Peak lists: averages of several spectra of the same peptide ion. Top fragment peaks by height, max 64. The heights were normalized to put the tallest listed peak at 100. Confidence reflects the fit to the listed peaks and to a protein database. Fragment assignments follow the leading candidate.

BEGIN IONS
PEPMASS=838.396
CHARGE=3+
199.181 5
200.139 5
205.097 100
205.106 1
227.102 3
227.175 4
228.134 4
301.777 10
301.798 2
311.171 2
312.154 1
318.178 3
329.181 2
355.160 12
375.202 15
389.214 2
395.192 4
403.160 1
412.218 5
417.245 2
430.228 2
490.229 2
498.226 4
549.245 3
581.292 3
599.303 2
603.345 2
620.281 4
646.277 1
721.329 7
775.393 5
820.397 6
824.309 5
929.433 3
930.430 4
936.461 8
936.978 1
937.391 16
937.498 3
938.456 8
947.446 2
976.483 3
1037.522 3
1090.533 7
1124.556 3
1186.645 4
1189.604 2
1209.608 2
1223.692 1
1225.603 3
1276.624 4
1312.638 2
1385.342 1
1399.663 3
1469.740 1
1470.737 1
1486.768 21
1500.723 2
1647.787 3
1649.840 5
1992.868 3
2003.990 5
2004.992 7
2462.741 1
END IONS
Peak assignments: y3 at 389.214 | y4 at 549.245 | y5 at 620.281 | y6 at 721.329 | y7 at 820.397 | y9 at 976.483 | y10 at 1090.533 | y11 at 1189.604 | y12 at 1276.624 | y14 at 1486.768 | y15 at 1649.840 | y18 at 2003.990 | b2 at 228.134 | b3 at 329.181 | y14-NH3 at 1469.740 | b3-H2O at 311.171 | b3-NH3 at 312.154 | b4-H3PO4 at 412.218 | b8-H3PO4 at 929.433 | a2 at 200.139 | internal-PEQ at 355.160 | y14-NH3 13C at 1470.737 | y18 13C at 2004.992
First choice: QVTT[Phospho]PEQYPLSVNGVVTAC[Carbamidomethyl]NQK [0.75]; alternatively QVTTPEQY[Phospho]PLSVNGVVTAC[Carbamidomethyl]NQK [0.20]
Positional isomers that this scan does not fully resolve.
Source protein: UPF0502 protein YceH (yceH, P29217); Position in protein: 20-41

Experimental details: The sample originates from Escherichia coli. Peptides were fragmented with HCD.